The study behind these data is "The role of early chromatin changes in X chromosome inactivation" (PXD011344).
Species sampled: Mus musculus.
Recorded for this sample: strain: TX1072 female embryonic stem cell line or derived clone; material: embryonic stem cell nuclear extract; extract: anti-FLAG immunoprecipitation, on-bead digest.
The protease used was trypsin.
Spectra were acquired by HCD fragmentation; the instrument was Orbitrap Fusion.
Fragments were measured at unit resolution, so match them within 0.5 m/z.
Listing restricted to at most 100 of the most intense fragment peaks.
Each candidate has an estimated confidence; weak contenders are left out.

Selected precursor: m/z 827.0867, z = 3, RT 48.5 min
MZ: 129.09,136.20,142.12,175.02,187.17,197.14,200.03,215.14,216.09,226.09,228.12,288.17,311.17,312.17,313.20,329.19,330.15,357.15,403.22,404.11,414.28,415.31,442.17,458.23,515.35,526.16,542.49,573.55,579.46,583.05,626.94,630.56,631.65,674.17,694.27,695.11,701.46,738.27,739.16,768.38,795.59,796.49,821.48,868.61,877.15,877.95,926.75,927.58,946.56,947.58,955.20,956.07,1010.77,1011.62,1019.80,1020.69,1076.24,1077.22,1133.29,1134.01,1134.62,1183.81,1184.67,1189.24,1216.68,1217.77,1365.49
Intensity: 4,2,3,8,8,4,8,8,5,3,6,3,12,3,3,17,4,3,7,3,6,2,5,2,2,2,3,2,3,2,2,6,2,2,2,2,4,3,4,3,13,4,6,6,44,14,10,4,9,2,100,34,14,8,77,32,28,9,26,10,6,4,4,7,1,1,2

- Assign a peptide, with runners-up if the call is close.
  LTNLEGVYNSETEKLRNDVER, probability 0.99

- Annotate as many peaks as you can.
  136.20 imm. Y | 175.02 y1 | 187.17 a2 | 197.14 b2-H2O | 215.14 b2 | 311.17 b3-H2O | 329.19 b3 | 403.22 y3 | 404.11 y3 isotope | 414.28 a4 | 442.17 b4 | 515.35 y8++ | 630.56 y10++ | 795.59 y13++ | 877.15 y14++ | 926.75 y15++ | 955.20 y16++ | 1010.77 y17-H2O++ | 1019.80 y17++ | 1076.24 y18++ | 1133.29 y19++ | 1183.81 y20++

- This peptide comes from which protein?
  Unconventional myosin-Va (Myo5a, Q99104), residues 950 to 970.

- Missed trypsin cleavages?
  2 left uncut: after K14 and R16.

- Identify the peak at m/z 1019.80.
  m/z 1019.80 is assigned as y17++, that is, the last 17 residues (EGVYNSETEKLRNDVER), charge 2+.